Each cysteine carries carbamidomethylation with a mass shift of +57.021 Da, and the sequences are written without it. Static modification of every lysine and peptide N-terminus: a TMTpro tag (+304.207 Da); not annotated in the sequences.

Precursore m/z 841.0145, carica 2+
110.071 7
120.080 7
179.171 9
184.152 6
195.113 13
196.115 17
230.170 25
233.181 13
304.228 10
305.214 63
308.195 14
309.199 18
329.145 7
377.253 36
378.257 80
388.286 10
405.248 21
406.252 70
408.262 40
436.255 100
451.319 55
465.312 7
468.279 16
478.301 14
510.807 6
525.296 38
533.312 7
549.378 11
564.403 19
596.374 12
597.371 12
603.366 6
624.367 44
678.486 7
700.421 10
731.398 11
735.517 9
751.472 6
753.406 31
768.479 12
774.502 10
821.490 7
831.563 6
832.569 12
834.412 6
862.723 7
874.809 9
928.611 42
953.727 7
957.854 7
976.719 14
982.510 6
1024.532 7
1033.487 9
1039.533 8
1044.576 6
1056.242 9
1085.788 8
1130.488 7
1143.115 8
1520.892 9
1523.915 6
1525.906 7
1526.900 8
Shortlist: {"YGVEPPGLIK": "99%"}
Modifications: only the fixed ones; Chemical formula: C67[13C]14H131N13[15N]4O20; Calculated mass: 1680.0107 Da; Share of listed intensity explained: 30%; Cleavages seen: 7 of 9; Organism: Homo sapiens; Stretches of unproven order: P6-L8
Explained peaks:
305.21	tag ion
451.32	y1
624.37	b3
928.61	y6
525.30	b2
753.41	b4
564.40	y2
468.28	b1
478.30	int. PPGLI
596.37	a3
831.56	y5

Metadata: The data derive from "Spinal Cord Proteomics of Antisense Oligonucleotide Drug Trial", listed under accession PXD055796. This one is from Homo sapiens. Conditions of this sample: run type: fraction series; material: spinal cord tissue; extract: high-pH reversed-phase peptide fraction; fraction: 06. Enzyme: trypsin. The spectra come from Orbitrap Astral, and fragmentation was by HCD.